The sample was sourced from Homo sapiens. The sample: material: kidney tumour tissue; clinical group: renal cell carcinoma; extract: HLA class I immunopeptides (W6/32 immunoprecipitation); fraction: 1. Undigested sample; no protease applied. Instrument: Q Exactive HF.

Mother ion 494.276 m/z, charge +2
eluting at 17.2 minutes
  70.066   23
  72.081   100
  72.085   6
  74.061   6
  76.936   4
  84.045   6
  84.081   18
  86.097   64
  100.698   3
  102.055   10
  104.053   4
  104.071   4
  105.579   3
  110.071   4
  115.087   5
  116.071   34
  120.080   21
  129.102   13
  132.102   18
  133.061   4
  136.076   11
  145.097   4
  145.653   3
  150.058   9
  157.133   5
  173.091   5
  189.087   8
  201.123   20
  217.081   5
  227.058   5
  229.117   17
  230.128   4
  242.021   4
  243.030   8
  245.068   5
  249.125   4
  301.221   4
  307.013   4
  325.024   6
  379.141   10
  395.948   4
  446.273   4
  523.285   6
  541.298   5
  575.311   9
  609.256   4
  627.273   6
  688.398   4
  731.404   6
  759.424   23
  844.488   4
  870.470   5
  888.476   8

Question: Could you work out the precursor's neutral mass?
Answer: First m/z − 1.00728, then × 2: 986.537 Da.

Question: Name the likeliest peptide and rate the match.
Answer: VEAIERTGL, probability 99%

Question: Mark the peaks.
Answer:
72.081	V immonium
86.097	L/I immonium
759.424	y7
201.123	a2
132.102	y1
229.117	b2
102.055	E immonium
575.311	y5
888.476	y8
84.045	E-H2O immonium
74.061	T immonium
870.470	y8-H2O
688.398	y6
446.273	y4